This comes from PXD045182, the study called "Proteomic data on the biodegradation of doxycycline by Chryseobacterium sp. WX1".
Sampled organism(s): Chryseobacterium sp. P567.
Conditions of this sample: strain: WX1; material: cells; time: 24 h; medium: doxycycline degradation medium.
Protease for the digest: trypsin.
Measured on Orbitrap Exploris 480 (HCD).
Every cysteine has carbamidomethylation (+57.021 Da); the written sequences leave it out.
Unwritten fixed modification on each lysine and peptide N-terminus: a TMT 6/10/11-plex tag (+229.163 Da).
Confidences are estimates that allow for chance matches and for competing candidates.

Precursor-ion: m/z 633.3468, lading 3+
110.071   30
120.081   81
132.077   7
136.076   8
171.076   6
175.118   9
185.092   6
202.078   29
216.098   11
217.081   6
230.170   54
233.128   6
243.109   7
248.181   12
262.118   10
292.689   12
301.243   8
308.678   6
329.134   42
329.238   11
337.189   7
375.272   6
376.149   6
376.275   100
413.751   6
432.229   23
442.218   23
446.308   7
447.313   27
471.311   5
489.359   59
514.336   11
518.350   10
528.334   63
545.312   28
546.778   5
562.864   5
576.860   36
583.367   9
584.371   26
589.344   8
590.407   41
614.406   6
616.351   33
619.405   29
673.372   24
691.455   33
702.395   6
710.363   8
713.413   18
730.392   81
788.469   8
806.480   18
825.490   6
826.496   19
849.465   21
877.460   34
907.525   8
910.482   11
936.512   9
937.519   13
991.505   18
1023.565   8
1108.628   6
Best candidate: SDLAGGFNTDTTLK [99%]
Monoisotopic mass: 1897.0199 Da; Explained intensity: 54%; Bond coverage: 12 of 13; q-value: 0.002
Assigned peaks: 376.275 is y1 | 120.081 is imm F | 730.392 is b6 | 489.359 is y2 | 230.170 is tag ion | 590.407 is y3 | 877.460 is b7 | 691.455 is y4 | 616.351 is b4 | 545.312 is b3 | 673.372 is b5 | 432.229 is b2 | 849.465 is a7 | 991.505 is b8 | 806.480 is y5 | 216.098 is int(NT) | 262.118 is int(FN) | 788.469 is y5-H2O | 907.525 is y6 | 702.395 is a6 | 217.081 is int(TD)